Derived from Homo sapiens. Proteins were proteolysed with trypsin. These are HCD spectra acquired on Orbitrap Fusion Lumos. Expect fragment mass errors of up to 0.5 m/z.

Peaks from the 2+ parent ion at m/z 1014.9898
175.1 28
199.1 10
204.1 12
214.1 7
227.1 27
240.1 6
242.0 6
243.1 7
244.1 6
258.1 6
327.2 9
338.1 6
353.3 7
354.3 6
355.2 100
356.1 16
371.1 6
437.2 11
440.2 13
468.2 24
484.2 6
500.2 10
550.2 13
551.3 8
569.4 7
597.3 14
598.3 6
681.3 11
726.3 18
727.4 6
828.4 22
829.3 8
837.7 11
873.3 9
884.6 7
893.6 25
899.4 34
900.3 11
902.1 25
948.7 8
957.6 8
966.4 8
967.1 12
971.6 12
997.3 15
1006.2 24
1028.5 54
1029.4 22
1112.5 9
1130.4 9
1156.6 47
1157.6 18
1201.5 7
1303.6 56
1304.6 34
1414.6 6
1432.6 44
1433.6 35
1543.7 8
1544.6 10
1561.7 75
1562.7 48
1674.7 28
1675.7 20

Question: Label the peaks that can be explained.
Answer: [(175.1, "y1"), (199.1, "a2"), (227.1, "b2"), (327.2, "a3"), (338.1, "b3-NH3"), (355.2, "b3"), (356.1, "b3 13C"), (437.2, "y3"), (440.2, "a4"), (468.2, "b4"), (550.2, "y4"), (569.4, "a5"), (597.3, "b5"), (598.3, "b5 13C"), (681.3, "y5"), (726.3, "b6"), (727.4, "b6 13C"), (828.4, "y6"), (829.3, "y6 13C"), (873.3, "b7"), (899.4, "y7"), (900.3, "y7 13C"), (902.1, "y14^2"), (957.6, "y15-H2O^2"), (966.4, "y15^2"), (1006.2, "parent-H2O^2"), (1028.5, "y8"), (1029.4, "y8 13C"), (1112.5, "b9-H2O"), (1130.4, "b9"), (1156.6, "y9"), (1157.6, "y9 13C"), (1201.5, "b10"), (1303.6, "y10"), (1304.6, "y10 13C"), (1414.6, "y11-H2O"), (1432.6, "y11"), (1433.6, "y11 13C"), (1543.7, "y12-H2O"), (1544.6, "y12-NH3"), (1561.7, "y12"), (1562.7, "y12 13C"), (1674.7, "y13"), (1675.7, "y13 13C")]

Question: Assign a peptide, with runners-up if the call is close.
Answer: PEQIEEFKEAFMLFDR (near certain, 99%)

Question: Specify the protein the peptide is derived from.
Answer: Myosin light chain 3 (MYL3, P08590), residues 48 to 63.

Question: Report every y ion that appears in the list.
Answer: y1, y3, y4, y5, y6, y7, y8, y9, y10, y11, y12, y13, y14 and y15.

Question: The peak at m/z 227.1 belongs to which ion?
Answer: You are looking at b2 at m/z 227.1, which corresponds to the first 2 residues (PE), charge 1+.